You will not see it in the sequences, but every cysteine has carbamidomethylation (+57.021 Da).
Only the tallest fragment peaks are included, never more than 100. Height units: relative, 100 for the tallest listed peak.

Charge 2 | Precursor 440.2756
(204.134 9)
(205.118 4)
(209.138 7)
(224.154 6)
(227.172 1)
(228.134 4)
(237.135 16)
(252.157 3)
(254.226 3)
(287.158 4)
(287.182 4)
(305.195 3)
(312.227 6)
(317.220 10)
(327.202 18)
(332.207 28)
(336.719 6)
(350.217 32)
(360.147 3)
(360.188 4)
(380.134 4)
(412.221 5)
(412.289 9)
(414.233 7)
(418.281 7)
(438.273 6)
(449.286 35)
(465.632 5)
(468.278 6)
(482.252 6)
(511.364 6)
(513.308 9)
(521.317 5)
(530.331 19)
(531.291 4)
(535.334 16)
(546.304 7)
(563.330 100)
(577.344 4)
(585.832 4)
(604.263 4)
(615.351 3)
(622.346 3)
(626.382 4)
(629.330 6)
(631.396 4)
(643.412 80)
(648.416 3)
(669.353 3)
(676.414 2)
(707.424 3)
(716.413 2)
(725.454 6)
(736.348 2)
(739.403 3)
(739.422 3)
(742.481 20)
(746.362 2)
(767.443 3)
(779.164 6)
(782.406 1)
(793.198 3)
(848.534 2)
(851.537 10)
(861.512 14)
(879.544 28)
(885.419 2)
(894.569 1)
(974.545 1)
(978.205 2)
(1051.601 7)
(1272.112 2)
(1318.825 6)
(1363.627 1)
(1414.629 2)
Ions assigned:
204.134,y2
317.220,y3
530.331,y5
643.412,y6
742.481,y7
237.135,b2
350.217,b3
449.286,b4
563.330,b5
676.414,b6
414.233,y4-NH3
513.308,y5-NH3
626.382,y6-NH3
725.454,y7-NH3
332.207,b3-H2O
546.304,b5-NH3
716.413,b7-NH3
209.138,a2
535.334,a5
648.416,a6
879.544,p
228.134,internal NL
312.227,internal VLV
327.202,internal LVN
Ranked matches:
* HVLVNLGK	99%
Modified residues: none | Calculated mass: 878.5338 Da | Bonds covered: 6 of 7 | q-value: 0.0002 | Protein match: U5 small nuclear ribonucleoprotein 200 kDa helicase (Snrnp200, Q6P4T2) | Protein's organism: Mus musculus | Peptide ends: one end was not made by the enzyme | Residues the ladder does not order: G7-K8

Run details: Species of origin: Mus musculus. Sample conditions: treatment: proximity-dependent biotinylation of Lima1 interactors; extract: anti-biotin antibody enrichment of biotinylated peptides. The protease here was trypsin. Acquired on timsTOF Pro. Note that fragments of known charge are reported as if singly charged.